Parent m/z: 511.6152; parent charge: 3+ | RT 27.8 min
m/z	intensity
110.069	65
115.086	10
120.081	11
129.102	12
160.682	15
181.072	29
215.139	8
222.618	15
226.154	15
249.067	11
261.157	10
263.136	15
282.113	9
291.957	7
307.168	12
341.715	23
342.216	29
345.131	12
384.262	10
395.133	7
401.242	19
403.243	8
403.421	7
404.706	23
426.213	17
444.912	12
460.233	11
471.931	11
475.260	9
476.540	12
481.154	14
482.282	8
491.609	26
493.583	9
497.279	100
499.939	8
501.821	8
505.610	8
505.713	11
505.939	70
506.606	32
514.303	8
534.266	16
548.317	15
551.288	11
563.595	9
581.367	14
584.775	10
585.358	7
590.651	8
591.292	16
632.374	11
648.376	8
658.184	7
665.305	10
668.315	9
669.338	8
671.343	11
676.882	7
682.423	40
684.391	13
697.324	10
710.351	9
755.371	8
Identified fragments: none made
Hits: none found
Neutral mass: 1531.824 Da

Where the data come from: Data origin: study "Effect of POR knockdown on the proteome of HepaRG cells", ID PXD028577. The biological source of the sample is Homo sapiens. The sample: strain: HepaRG; material: differentiated HepaRG cells. Proteins were digested with trypsin. Spectra from 6550 iFunnel Q-TOF LC/MS.